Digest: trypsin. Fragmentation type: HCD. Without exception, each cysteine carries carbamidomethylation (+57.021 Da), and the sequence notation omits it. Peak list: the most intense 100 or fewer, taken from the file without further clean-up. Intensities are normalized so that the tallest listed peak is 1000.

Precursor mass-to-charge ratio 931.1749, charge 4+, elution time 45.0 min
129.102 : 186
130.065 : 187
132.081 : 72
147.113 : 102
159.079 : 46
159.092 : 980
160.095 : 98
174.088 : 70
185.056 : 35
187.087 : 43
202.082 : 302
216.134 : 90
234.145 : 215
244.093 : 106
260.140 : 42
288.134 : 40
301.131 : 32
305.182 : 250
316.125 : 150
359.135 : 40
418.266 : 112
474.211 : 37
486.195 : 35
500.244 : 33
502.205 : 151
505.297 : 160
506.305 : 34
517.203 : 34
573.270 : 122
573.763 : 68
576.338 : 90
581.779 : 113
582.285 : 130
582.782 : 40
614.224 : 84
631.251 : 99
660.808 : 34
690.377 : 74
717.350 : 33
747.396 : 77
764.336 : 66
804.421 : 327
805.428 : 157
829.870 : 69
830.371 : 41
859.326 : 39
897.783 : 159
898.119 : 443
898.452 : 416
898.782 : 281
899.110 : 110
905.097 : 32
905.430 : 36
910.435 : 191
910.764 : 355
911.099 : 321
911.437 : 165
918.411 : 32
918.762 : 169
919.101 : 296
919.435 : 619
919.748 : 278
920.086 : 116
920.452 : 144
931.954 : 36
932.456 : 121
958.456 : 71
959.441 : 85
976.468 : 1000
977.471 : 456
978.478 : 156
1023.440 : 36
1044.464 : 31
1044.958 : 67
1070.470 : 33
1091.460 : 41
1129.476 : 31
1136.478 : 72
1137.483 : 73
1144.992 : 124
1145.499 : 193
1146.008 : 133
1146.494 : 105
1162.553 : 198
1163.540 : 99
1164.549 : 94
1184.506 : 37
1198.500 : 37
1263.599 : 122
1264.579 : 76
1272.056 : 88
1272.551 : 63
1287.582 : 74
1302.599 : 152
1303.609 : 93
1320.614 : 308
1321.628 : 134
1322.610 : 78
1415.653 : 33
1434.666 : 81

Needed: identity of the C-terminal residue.
Lysine, i.e. K.

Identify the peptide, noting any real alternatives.
NSNWESSASKPVSGWGEGGQNEIGTWGN[Deamidated]GGNASLASK
Confidence in the match: 99%
Other contenders: -

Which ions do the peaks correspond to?
976.468 y11
159.092 W immonium
919.435 y10
977.471 y11 iso1
804.421 y9
1320.614 y14
202.082 b2
305.182 y3
234.145 y2
1162.553 y12
1145.499 b22++ iso1
129.102 y1-H2O
505.297 y5
805.428 y9 iso1
978.478 y11 iso2
1302.599 y14-H2O
502.205 b4
316.125 b3
920.452 y28+++
1321.628 y14 iso1
1146.008 b22++ iso2
582.285 y12++ iso1
1144.992 b22++
573.270 y12-NH3++
1263.599 y13
581.779 y12++
418.266 y4
244.093 internal NE
147.113 y1
631.251 b5
160.095 W immonium iso1
1303.609 y14-H2O iso1
576.338 y6
216.134 y2-H2O
1272.056 b25-NH3++
959.441 y11-NH3
614.224 b5-NH3
747.396 y8
690.377 y7
1287.582 b12
1136.478 b22-NH3++
958.456 y11-H2O
174.088 a2
1044.958 y22-NH3++ iso1
1272.551 b25-NH3++ iso1
1091.460 b10
359.135 internal WGN[Deamidated]
288.134 a3
582.782 y12++ iso2
859.326 b8-NH3
474.211 a4
1023.440 b20++
185.056 b2-NH3
660.808 y14++
506.305 y5 iso1
517.203 internal SNWE
717.350 y15++
301.131 internal NW
1044.464 y22-NH3++